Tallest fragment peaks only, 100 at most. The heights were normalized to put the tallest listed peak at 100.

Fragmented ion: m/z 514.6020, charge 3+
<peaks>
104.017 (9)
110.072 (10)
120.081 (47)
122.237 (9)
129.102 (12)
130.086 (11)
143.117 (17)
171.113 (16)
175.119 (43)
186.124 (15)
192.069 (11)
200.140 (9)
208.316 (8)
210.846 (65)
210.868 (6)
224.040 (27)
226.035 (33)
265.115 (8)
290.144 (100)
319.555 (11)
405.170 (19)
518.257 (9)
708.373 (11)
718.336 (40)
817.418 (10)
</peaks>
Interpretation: QAGIAANVVAEIN[+0.9840]DR [90%]
PTMs: deamidation on N13
Calculated monoisotopic mass: 1540.7845 Da
Precursor error: -0.2 ppm
Explained intensity: 47%
Backbone bonds with an ion: 6 of 14
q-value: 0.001
Protein: Pyruvate dehydrogenase E1 component subunit beta (pdhB, P21882)
Protein positions: 266-280
Residues the ladder does not order: Q1-V8, A10-E11
Annotated peaks: 143.12: GI-28 internal, 171.11: GI internal, 175.12: y1, 290.14: y2, 405.17: y3, 518.26: y4, 708.37: b8-17, 718.34: y6, 817.42: y7

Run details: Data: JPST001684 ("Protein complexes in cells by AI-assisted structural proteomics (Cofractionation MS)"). The sample was sourced from Bacillus subtilis subsp. subtilis str. 168. The sample: strain: 168. Digestion was done with trypsin. The measurements were made on Q Exactive.